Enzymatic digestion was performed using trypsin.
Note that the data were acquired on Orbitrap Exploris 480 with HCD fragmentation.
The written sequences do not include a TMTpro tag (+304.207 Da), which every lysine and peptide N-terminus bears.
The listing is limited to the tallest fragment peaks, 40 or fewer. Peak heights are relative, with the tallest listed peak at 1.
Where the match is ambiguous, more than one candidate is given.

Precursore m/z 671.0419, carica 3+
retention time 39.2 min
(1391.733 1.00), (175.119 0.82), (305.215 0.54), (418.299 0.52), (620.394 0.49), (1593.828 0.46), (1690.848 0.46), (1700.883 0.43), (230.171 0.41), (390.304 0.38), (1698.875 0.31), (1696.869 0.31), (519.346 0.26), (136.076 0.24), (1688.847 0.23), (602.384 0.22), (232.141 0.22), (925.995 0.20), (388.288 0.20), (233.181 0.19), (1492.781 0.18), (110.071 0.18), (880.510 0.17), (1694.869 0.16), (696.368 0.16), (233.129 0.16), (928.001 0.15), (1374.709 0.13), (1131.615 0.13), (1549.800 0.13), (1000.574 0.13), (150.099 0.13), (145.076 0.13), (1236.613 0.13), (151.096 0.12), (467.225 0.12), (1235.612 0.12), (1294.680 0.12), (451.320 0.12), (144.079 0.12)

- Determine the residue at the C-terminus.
  Residue: arginine (R).

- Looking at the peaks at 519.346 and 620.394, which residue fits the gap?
  The spacing of 101.048 matches threonine (T), whose residue mass is 101.048.

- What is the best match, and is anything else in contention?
    ITTPYMTKYER, probability 99%

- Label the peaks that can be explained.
    136.076 Imm-Y
  175.119 y1
  305.215 whole tag
  390.304 a1
  418.299 b1
  467.225 y3
  519.346 b2
  602.384 b3-H2O
  620.394 b3
  696.368 y8++
  880.510 b5
  1000.574 y5
  1131.615 y6
  1294.680 y7
  1374.709 y8-NH3
  1391.733 y8
  1492.781 y9
  1593.828 y10

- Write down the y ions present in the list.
  y1, y3, y5, y6, y7, y8, y9 and y10.

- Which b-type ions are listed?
  b1, b2, b3 and b5.

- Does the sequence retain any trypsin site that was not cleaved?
  1, located after K8.

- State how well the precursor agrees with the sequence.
  The theoretical value, m/z 671.0441, yields a relative error of -3.3 ppm.